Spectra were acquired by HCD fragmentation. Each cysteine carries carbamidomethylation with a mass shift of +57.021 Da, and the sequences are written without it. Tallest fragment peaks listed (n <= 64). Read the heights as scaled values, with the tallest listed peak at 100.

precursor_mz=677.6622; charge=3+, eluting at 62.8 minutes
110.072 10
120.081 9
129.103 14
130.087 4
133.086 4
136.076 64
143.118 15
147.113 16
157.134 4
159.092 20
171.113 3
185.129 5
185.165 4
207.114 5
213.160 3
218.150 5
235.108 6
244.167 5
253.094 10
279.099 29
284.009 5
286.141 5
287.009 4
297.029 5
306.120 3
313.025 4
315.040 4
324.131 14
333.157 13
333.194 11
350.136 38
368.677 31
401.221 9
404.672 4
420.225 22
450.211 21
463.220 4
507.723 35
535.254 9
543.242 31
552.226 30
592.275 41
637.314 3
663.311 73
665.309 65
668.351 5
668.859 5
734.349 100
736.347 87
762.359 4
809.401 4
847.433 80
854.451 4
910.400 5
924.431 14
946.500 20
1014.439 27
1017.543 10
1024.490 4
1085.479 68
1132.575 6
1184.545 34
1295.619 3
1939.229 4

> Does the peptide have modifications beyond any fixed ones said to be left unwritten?
Negative.

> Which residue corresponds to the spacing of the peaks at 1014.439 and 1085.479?
The match is alanine (A): gap 71.040, residue mass 71.037.

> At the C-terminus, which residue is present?
K, lysine.

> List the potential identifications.
HDAPMIAYDAVLAAGDSWK [0.99]

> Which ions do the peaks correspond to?
110.072 (imm H); 129.103 (y1-H2O+); 130.087 (y1-NH3+); 136.076 (imm Y); 143.118 (AV-CO internal); 147.113 (y1+); 157.134 (IA-CO internal); 159.092 (imm W); 171.113 (AV internal); 185.129 (IA internal); 185.165 (VL-CO internal); 207.114 (AY-CO internal); 213.160 (VL internal); 235.108 (AY internal); 253.094 (b2+); 279.099 (YD internal); 286.141 (DAV internal); 306.120 (b3-H2O+); 324.131 (b3+); 333.157 (b6++); 333.194 (y2+); 350.136 (AYD internal); 368.677 (b7++); 420.225 (y3+); 450.211 (b8++); 463.220 (IAYD internal); 507.723 (b9++); 535.254 (y4+); 543.242 (b10++); 552.226 (b5+); 592.275 (y5+); 637.314 (a6+); 663.311 (y6+); 665.309 (b6+); 734.349 (y7+); 736.347 (b7+); 847.433 (y8+); 946.500 (y9+); 1014.439 (b9+); 1017.543 (y10+); 1085.479 (b10+); 1132.575 (y11+); 1184.545 (b11+)

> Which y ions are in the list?
y1, y2, y3, y4, y5, y6, y7, y8, y9, y10 and y11.

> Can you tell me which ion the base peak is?
The peak at m/z 734.349 is assigned to y7+, which represents the last 7 residues (AAGDSWK), charge 1+.

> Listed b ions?
b2, b3, b5, b6, b7, b8, b9, b10 and b11.

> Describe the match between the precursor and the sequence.
Theoretical m/z = 677.6595, thus error = +3.9 ppm.